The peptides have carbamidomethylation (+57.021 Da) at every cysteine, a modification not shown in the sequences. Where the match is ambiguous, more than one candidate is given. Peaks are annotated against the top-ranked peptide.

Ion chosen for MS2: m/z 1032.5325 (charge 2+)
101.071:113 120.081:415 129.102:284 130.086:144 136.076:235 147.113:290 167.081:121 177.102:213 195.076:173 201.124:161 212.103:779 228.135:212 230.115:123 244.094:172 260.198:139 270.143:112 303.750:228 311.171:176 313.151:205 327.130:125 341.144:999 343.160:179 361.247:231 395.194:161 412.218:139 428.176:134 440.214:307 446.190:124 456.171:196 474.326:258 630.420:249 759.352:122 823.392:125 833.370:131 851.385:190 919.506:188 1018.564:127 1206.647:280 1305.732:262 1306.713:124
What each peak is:
y1 147.11
y2 260.20
y3 361.25
y4 474.33
y6 630.42
y9 919.51
y10 1018.56
y12 1206.65
y13 1305.73
y1-H2O 129.10
y1-NH3 130.09
a2 177.10
DPN internal 327.13
PNE internal 341.14
NEV internal 343.16
PNEV internal 440.21
DPNE internal 456.17
F immonium 120.08
Hits:
- GFDPNEVVSTVSSDGVLTLK: 90%
PTMs: none
Mass error: +4.0 ppm
Share of listed intensity explained: 55%
From protein: Heat shock protein 27 (Hsp27, P02518)
Protein's organism: Drosophila melanogaster
Residues the ladder does not order: G1-V7, S9-T10, S12-D14, G15-V16

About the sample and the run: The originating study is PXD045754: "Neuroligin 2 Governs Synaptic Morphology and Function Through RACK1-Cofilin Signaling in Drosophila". Sample organism: Drosophila melanogaster. Experimental condition: extract: affinity pull-down. Enzyme used for proteolysis: trypsin. Instrument: Q Exactive; fragmentation: HCD.